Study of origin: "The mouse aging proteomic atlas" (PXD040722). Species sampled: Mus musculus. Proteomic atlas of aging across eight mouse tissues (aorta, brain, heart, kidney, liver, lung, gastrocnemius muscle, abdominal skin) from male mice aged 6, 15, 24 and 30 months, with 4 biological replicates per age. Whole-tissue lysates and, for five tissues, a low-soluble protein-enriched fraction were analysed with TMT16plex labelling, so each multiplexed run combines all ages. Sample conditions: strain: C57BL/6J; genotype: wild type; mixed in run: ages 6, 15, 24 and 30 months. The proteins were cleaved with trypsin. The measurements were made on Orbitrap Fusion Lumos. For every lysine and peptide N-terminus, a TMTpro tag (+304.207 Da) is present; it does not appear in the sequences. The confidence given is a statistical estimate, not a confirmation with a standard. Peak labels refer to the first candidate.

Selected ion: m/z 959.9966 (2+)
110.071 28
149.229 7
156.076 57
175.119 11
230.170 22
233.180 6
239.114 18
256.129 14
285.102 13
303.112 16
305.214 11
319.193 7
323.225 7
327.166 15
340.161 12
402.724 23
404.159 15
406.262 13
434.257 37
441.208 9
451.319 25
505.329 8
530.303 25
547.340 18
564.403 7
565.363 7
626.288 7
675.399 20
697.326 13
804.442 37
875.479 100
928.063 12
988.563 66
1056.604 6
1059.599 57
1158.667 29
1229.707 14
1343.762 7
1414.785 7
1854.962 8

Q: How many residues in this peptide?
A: Number of residues: 15.

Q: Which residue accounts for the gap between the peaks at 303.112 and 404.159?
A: Between the peaks lies a gap of 101.047, matching threonine (T), for which the residue mass is 101.048.

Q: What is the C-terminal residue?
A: Histidine, written H.

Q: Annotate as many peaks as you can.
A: 156.076 y1 +H, 303.112 y2 +M(+15.99), 404.159 y3 +T, 434.257 b1 +E, 547.340 b2 +I, 675.399 b3 +Q, 804.442 b4 +E, 875.479 b5 +A, 988.563 b6 +I, 1059.599 b7 +A, 1158.667 b8 +V, 1229.707 b9 +A, 1414.785 b11 +NA, 239.114 y2-CH4SO, 285.102 y2-H2O, 340.161 y3-CH4SO, 441.208 y4-CH4SO, 626.288 y6-CH4SO, 697.326 y7-CH4SO, 406.262 a1, 110.071 imm. H, 305.214 whole tag

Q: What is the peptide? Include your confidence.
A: EIQEAIAVANATTM(+15.99)H
Estimated probability: 99%

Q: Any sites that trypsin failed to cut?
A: No.

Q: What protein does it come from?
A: Transcriptional regulator QRICH1 (Qrich1, Q3UA37), residues 763 to 777.

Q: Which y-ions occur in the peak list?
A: y1, y2 and y3.